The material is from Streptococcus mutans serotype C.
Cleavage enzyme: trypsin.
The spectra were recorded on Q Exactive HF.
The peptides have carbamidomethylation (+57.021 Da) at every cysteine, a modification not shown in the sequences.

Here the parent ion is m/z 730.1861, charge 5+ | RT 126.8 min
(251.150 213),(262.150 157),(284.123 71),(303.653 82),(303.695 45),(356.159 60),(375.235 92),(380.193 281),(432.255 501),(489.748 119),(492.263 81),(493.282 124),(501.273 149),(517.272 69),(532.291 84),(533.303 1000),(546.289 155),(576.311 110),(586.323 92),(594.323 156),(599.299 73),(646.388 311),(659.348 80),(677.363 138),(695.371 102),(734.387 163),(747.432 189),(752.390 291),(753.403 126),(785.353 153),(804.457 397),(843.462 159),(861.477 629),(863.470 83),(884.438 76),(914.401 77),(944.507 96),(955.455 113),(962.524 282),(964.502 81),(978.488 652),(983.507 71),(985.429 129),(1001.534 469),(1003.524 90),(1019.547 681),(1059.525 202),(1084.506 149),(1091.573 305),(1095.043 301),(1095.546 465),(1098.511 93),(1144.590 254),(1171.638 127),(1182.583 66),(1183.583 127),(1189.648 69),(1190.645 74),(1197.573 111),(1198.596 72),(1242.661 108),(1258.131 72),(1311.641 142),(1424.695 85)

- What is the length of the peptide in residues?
  The peptide is 37 residues long.

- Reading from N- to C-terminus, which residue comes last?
  Arginine (R)

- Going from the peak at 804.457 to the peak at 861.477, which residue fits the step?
  The observed gap, 57.020, agrees with the residue mass of glycine (G), 57.021.

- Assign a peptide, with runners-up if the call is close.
  IHELTTGPEILEAFGSHGLDAVVAGIGTGGTITGISR
Conf.: high, 99%

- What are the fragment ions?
  * 262.15 = y(2)
* 375.24 = y(3)
* 432.26 = y(4)
* 533.30 = y(5)
* 646.39 = y(6)
* 747.43 = y(7)
* 804.46 = y(8)
* 861.48 = y(9)
* 962.52 = y(10)
* 1019.55 = y(11)
* 1189.65 = y(13)
* 251.15 = b(2)
* 380.19 = b(3)
* 493.28 = b(4)
* 594.32 = b(5)
* 695.37 = b(6)
* 752.39 = b(7)
* 978.49 = b(9)
* 489.75 = b(9)(2+)
* 1091.57 = b(10)
* 546.29 = b(10)(2+)
* 1059.53 = b(20)(2+)
* 1095.04 = b(21)(2+)
* 1144.59 = b(22)(2+)
* 1258.13 = b(25)(2+)
* 843.46 = y(9)-18
* 944.51 = y(10)-18
* 1001.53 = y(11)-18
* 501.27 = y(11)-18(2+)
* 1171.64 = y(13)-18
* 586.32 = y(13)-18(2+)
* 576.31 = b(5)-18
* 677.36 = b(6)-18
* 734.39 = b(7)-18
* 284.12 = internal GPE
* 1095.55 = b(21)(2+) isotope
* 1190.65 = y(13) isotope